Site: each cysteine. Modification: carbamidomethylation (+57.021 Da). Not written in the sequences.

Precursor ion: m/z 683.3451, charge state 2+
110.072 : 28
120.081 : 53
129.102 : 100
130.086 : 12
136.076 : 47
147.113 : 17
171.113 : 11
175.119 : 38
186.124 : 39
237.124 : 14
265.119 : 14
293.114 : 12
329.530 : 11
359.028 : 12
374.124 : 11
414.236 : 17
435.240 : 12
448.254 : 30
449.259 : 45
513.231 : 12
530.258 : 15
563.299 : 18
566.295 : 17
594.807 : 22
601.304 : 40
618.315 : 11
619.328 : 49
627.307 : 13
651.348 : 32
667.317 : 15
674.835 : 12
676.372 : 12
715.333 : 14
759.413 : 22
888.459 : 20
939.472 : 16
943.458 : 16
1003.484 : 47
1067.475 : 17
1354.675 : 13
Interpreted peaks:
ion	m/z
y1	175.12
y3	435.24
y4	563.30
y5	676.37
y8	1067.48
b2	171.11
b4	414.24
y7-64	888.46
y8-64	1003.48
precursor-64^2	651.35
precursor-17^2	674.84
Sequences that fit:
1. IGKDEM[Oxidation]LQM[Oxidation]IR (prob. 90%)
Mods: oxidation on M6 and oxidation on M9; Calculated monoisotopic mass: 1364.6792 Da; Bond coverage: 7 of 10; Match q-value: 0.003; Protein: SWI/SNF-related matrix-associated actin-dependent regulator of chromatin subfamily A member 5 (SMARCA5, O60264); Organism: Homo sapiens; Measured neutral mass: 1364.676 Da

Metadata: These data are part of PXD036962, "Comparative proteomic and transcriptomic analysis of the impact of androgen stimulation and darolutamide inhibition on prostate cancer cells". The sample material stems from Homo sapiens. Recorded for this sample: strain: VCaP; material: prostate cancer cell line. Digestion enzyme: trypsin. Acquisition: HCD on Q Exactive Plus.